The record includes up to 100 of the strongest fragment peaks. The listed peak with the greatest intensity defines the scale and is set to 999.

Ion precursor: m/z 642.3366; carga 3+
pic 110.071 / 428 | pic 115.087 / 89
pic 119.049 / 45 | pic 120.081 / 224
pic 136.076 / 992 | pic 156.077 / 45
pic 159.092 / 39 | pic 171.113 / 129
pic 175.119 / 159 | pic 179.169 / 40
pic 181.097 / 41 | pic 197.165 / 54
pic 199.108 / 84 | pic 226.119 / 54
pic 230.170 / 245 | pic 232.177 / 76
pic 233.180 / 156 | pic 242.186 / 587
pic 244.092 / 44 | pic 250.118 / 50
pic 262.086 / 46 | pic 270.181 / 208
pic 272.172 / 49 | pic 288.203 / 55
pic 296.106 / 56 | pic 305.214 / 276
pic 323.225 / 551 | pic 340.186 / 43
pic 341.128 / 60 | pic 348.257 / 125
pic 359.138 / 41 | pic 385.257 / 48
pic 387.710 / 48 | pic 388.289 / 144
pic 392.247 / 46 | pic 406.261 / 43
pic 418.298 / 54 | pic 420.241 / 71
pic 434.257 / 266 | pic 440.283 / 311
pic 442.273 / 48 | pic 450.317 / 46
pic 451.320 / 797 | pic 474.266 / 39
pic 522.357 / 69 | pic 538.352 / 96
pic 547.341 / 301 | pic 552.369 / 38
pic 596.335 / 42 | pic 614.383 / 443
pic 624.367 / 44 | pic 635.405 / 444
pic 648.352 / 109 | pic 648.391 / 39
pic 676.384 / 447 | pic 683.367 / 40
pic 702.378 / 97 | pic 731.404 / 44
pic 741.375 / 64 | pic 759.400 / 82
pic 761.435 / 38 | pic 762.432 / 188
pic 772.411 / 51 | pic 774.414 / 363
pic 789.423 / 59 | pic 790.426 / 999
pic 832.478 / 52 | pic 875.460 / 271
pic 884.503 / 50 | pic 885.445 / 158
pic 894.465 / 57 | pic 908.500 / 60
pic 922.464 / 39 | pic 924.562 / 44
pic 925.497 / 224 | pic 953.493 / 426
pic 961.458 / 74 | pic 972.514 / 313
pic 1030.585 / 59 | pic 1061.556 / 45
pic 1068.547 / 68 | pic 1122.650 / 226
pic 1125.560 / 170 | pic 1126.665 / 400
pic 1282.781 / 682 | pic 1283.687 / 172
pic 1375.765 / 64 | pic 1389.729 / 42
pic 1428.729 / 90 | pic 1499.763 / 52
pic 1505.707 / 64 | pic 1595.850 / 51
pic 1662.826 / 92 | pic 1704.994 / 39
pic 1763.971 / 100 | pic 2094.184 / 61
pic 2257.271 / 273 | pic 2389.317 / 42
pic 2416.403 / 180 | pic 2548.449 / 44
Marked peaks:
- y(1) +K(+304.21), 451.320
- y(2) +Y, 614.383
- y(3) +C(+57.02), 774.414
- y(3)^2, 387.710
- y(4) +T, 875.460
- y(5) +P, 972.514
- b(1) +(+304.21)-E, 434.257
- b(2) +I, 547.341
- b(3) +E, 676.384
- b(4) +N, 790.426
- b(5) +Y, 953.493
- b(4)-H2O, 772.411
- a(1), 406.261
- a(3), 648.391
- a(4), 762.432
- a(5), 925.497
- int. PTC(+57.02)-H2O, 341.128
- int. PTC(+57.02), 359.138
- imm(Y), 136.076
- cleaved tag, 305.214
Best match: (+304.21)-EIENYPTC(+57.02)YK(+304.21), probability 99%
Modified residues: a TMTpro tag on the N-terminus, carbamidomethylation on C8 and a TMTpro tag on K10; Chemical formula: C74[13C]14H135N15[15N]4O26S; Theoretical neutral mass: 1923.9897 Da; Mass error: -0.9 ppm; Matched intensity: 41%; Bonds covered: 9 of 9; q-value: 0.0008

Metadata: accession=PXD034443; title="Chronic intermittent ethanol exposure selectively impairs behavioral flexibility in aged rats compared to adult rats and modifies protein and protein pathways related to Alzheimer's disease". Sample: Rattus norvegicus. Experimental condition: material: hippocampus; time: aged (70 weeks old at start); tmt mix: ethanol gavage and water gavage rats; fraction: 23. Proteins were subjected to digestion with trypsin. Source instrument: Q Exactive HF.